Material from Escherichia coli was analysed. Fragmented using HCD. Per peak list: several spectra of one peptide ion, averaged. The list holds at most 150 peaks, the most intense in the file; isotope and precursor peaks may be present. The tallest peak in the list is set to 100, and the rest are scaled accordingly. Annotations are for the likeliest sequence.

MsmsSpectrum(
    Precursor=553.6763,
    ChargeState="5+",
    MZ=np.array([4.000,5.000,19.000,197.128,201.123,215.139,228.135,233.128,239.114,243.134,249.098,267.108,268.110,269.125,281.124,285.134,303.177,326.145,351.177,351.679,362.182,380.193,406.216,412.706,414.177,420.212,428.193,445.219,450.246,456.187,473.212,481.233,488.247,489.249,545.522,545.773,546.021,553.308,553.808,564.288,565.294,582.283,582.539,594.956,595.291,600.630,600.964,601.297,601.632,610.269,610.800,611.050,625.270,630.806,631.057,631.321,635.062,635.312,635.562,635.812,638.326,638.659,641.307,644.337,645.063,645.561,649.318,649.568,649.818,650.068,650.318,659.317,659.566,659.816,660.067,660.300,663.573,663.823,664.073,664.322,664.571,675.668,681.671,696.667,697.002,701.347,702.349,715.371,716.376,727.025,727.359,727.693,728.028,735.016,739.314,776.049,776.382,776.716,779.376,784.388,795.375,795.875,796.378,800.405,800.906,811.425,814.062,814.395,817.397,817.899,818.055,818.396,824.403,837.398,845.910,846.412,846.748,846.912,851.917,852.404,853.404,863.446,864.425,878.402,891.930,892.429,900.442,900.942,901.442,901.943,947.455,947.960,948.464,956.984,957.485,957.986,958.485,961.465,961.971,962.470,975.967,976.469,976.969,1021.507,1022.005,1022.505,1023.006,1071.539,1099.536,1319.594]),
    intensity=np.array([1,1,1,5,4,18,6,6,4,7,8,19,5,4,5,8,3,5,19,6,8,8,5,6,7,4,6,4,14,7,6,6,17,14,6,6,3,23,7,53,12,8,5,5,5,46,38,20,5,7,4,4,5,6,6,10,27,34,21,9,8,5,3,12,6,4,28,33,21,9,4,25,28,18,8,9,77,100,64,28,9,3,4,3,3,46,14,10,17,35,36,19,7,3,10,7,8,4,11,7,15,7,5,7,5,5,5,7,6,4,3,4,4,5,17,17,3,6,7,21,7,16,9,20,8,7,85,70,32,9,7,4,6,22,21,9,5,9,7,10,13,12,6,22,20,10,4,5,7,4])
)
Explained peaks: 228.135 = b3, 269.125 = int GPN, 303.177 = y2, 326.145 = int GGPN, 351.177 = y5++, 351.679 = y5++ isotope, 362.182 = b7++, 380.193 = int HEI, 414.177 = int FHE, 450.246 = y3, 456.187 = int PTC(cam)P, 481.233 = y7++, 564.288 = y4, 565.294 = y4 isotope, 600.630 = y14+++, 600.964 = y14+++ isotope, 601.297 = y14+++ 2nd isotope, 601.632 = y14+++ 3rd isotope, 625.270 = int PNFHE, 638.326 = y15+++, 638.659 = y15+++ isotope, 660.300 = y10++, 701.347 = y5, 702.349 = y5 isotope, 727.025 = y17+++, 727.359 = y17+++ isotope, 727.693 = y17+++ 2nd isotope, 728.028 = y17+++ 3rd isotope, 776.049 = y18+++, 776.382 = y18+++ isotope, 776.716 = y18+++ 2nd isotope, 795.375 = y12++, 795.875 = y12++ isotope, 796.378 = y12++ 2nd isotope, 814.062 = y19+++, 814.395 = y19+++ isotope, 824.403 = a8, 851.917 = y13++, 852.404 = b8, 853.404 = b8 isotope, 891.930 = y14-NH3++, 892.429 = y14-NH3++ isotope, 900.442 = y14++, 900.942 = y14++ isotope, 901.442 = y14++ 2nd isotope, 901.943 = y14++ 3rd isotope, 956.984 = y15++, 957.485 = y15++ isotope, 957.986 = y15++ 2nd isotope, 958.485 = y15++ 3rd isotope, 961.465 = y7, 962.470 = y7 isotope, 1021.507 = y16++, 1022.005 = y16++ isotope, 1022.505 = y16++ 2nd isotope, 1023.006 = y16++ 3rd isotope, 1319.594 = y10
Candidate peptides:
#1 LGGPNFHEIPINRPTC(cam)PYHNFQR | 99%
PTMs: carbamidomethylation on C16
Elemental formula: C124H182N38O33S
Taxon: Escherichia coli
Stretches of unproven order: L1-G3, N12-R13, P14-C16, P17-Y18, Q22-R23